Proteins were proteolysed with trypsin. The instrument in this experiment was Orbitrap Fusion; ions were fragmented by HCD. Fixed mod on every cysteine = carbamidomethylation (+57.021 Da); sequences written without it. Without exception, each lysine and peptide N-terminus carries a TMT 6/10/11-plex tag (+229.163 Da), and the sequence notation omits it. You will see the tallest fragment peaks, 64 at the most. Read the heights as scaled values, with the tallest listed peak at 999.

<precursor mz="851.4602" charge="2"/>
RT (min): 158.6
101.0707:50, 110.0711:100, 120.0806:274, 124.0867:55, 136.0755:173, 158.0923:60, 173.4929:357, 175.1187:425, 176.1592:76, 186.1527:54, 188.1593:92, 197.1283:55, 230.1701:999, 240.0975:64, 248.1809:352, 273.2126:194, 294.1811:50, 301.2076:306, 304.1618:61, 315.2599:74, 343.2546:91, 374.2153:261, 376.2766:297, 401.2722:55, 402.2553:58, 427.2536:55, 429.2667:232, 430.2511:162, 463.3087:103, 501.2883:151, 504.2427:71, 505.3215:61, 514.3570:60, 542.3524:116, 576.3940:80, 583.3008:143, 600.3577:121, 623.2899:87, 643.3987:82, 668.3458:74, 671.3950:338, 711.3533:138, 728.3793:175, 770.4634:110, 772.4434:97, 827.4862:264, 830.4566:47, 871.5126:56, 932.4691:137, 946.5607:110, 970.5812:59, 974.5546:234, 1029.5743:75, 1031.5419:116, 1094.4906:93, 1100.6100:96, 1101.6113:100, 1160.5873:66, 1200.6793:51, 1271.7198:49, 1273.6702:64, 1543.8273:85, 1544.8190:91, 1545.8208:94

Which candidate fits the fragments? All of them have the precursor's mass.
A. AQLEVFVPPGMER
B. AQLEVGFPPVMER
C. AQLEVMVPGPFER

Candidate B.

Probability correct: 99%
Assigned peaks: 175.12: y1; 304.16: y2; 728.38: y6; 932.47: y8; 1031.54: y9; 1160.59: y10; 1273.67: y11; 301.21: b1; 429.27: b2; 542.35: b3; 671.40: b4; 770.46: b5; 827.49: b6; 974.55: b7; 158.09: y1-17; 711.35: y6-17; 273.21: a1; 401.27: a2; 514.36: a3; 643.40: a4; 946.56: a7; 294.18: internal PPV; 101.07: immonium Q; 120.08: immonium F; 230.17: tag ion